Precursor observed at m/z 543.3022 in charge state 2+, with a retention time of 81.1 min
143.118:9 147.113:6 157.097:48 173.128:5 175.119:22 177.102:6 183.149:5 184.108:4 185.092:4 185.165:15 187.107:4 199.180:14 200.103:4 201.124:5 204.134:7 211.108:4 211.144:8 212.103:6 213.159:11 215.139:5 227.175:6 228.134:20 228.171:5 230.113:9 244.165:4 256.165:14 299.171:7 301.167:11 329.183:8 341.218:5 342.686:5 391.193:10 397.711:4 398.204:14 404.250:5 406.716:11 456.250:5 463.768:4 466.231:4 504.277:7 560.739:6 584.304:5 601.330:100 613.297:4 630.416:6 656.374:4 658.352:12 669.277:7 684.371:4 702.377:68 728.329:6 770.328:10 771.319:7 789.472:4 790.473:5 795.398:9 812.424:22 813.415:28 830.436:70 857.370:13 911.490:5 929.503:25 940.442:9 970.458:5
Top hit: (+43.01)-LVQTPLTDR - 0.99
Mods: carbamylation on the N-terminus; Chemical formula: C46H80N14O16; Calculated mass: 1084.5877 Da; Precursor error: +2.0 ppm; Share of listed intensity explained: 67%; Bonds covered: 7 of 8; Neutral mass: 1084.590 Da; Order not fixed by the main ion series: T7-D8
Fragment ions: y1 = 175.119, y3 = 391.193, y4 = 504.277, y5 = 601.330, y5++ = 301.167, y6 = 702.377, y7 = 830.436, y8 = 929.503, b1 = 157.097, b2 = 256.165, b8 = 911.490, y5-NH3 = 584.304, y6-H2O = 684.371, y6-H2O++ = 342.686, y7-H2O = 812.424, y7-NH3 = 813.415, y7-H2O++ = 406.716, y8-H2O++ = 456.250, a2 = 228.171, int PL-CO = 183.149, int PL = 211.144, int QT-H2O = 212.103, int LT = 215.139, int VQ = 228.134, int QT = 230.113, int VQT = 329.183

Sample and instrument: Material from Homo sapiens was analysed. Conditions of this sample: strain: NB4; material: cells; medium: RPMI-1640; method: label-free nanoLC-MS/MS, Q Exactive, Top10 HCD. The digestion used trypsin. How were the ions fragmented? By HCD.